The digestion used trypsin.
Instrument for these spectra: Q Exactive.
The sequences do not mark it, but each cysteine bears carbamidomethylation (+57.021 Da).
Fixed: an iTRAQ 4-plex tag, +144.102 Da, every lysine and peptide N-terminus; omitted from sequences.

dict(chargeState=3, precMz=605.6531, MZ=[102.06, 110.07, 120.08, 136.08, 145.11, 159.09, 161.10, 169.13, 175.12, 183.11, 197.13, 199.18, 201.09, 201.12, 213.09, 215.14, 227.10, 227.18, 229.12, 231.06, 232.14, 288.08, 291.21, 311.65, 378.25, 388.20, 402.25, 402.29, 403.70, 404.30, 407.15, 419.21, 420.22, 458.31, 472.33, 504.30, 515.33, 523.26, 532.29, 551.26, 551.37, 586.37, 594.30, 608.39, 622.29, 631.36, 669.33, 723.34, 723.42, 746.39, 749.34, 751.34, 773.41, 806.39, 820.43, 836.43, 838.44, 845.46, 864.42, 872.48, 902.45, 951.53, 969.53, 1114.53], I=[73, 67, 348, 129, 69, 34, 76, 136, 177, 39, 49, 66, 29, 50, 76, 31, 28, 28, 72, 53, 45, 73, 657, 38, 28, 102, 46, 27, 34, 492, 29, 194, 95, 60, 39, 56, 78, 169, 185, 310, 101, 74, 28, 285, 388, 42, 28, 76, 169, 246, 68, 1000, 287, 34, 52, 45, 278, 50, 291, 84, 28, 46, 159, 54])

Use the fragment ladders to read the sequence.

Neutral mass 1813.937 Da (precursor m/z 605.6531, 3+).

y ladder as read from the C-terminus, with water plus a proton (19.018) as the base:
y1 291.21: +272.19 = K(+144.10)
y2 404.30: +113.09 = L/I
y3 551.37: +147.07 = F
y4 608.39: +57.02 = G
y5 723.42: +115.03 = D
y6 838.44: +115.02 = D
y7 951.53: +113.09 = L/I
The last y ion falls 863.41 short of MH+, which corresponds to an unassigned stretch

b series, read from the N-terminus, starting from a proton (1.007):
b2 388.20: +387.19 = a gap, perhaps D + Q, or E + N, or G + W, after taking off the terminal +144.10
b3 551.26: +163.06 = Y
b4 622.29: +71.03 = A
b5 751.34: +129.05 = E
b6 864.42: +113.08 = L/I

Reading, N- to C-terminus: <387.19>YAELLDDGFLK (unresolved stretches are given as masses). L stands for leucine or isoleucine, which have the same mass.

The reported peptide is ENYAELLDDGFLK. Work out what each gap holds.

The gap of 387.19 is (+144.10)-EN, calculated 387.188.
Its calculated mass is 1813.934 Da, and the precursor gives 1813.937.

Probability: 0.99
Fragment ions: immonium E at 102.06; immonium F at 120.08; immonium Y at 136.08; intact tag at 145.11; internal LL-CO at 199.18; internal AE at 201.09; internal LD-CO at 201.12; internal LL at 227.18; internal LD at 229.12; internal DD at 231.06; internal DDG at 288.08; y(1) at 291.21; b(2) at 388.20; y(2) at 404.30; a(3) at 523.26; b(3) at 551.26; y(3) at 551.37; a(4) at 594.30; y(4) at 608.39; b(4) at 622.29; a(5) at 723.34; y(5) at 723.42; b(5) at 751.34; y(6)-H2O at 820.43; a(6) at 836.43; y(6) at 838.44; b(6) at 864.42; y(7) at 951.53